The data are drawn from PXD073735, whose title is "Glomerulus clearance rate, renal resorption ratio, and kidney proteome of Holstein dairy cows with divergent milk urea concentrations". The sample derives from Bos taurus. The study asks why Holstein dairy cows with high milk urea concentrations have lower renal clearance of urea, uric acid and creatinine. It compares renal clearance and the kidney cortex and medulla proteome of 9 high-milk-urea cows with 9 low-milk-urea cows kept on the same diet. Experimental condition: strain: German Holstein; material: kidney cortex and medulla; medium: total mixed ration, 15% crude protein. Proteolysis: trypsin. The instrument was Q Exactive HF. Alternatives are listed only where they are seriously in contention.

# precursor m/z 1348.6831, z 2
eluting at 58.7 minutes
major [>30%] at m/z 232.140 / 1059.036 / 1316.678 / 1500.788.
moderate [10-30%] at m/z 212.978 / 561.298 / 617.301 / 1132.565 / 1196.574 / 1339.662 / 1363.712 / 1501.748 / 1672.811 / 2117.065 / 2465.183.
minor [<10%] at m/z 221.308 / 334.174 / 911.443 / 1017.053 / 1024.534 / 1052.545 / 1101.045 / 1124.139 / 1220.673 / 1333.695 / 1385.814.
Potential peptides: {"YVAVM[+15.9949]PPHIGDHPLTGAYTVTLDGR": "90%"}
Calculated monoisotopic mass: 2695.3428 Da
Precursor mass error: +3.3 ppm
Explained intensity: 82%
Backbone bonds with an ion: 10 of 24
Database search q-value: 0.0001
Source protein: Flavin reductase (NADPH) (BLVRB, P52556)
Position in protein: 146-170
Organism: Bos taurus
Precursor neutral mass: 2695.352 Da
Residues whose order the peaks leave open: Y1-A3, P6-H8, G10-D11, P13-T15, G16-V20, T21-D23, G24-R25
Assigned peaks: prec-CH4SO²⁺ = 1316.678, y20²⁺ = 1059.036, y14 = 1500.788, y2 = 232.140, y13 = 1363.712, y16 = 1672.811, y21²⁺ = 1132.565, prec-H2O²⁺ = 1339.662, y20 = 2117.065, b23 = 2465.183, b11 = 1196.574, PPHIGD internal = 617.301, y5 = 561.298, b3 = 334.174, b9 = 1024.534, b8 = 911.443, y10 = 1052.545